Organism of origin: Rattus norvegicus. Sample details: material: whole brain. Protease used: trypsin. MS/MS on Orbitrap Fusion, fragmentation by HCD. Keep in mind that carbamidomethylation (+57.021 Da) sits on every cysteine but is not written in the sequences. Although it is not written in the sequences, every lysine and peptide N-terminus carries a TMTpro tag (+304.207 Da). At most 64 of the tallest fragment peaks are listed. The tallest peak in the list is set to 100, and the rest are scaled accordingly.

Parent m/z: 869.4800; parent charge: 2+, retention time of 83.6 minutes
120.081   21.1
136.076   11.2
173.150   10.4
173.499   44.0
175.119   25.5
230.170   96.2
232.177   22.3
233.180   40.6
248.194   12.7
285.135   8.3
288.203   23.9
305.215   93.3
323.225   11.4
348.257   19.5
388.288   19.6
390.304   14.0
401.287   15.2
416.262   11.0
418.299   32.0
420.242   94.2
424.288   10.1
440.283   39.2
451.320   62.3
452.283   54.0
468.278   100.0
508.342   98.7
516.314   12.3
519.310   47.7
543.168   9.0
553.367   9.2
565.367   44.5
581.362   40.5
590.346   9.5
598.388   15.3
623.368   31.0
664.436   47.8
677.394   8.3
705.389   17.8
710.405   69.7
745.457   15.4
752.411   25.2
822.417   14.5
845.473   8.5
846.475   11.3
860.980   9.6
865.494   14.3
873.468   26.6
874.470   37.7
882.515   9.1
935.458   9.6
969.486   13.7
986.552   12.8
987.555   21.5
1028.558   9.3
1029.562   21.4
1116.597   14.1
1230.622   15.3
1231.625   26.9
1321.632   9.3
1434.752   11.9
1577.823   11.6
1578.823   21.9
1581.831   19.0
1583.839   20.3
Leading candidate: YLEYLEDGK (confidence 99%)
Calculated monoisotopic mass: 1736.9482 Da | Matched intensity: 38% | Taxon: Rattus norvegicus | Residues the ladder does not order: none
Fragment matches:
ion	m/z
Y immonium	136.076
cleaved tag	305.215
a1	440.283
y1	451.320
b1	468.278
y2	508.342
a2	553.367
b2	581.362
y3	623.368
b3	710.405
y4	752.411
a4	845.473
y5	865.494
b4	873.468
b5	986.552
y6	1028.558
b7	1230.622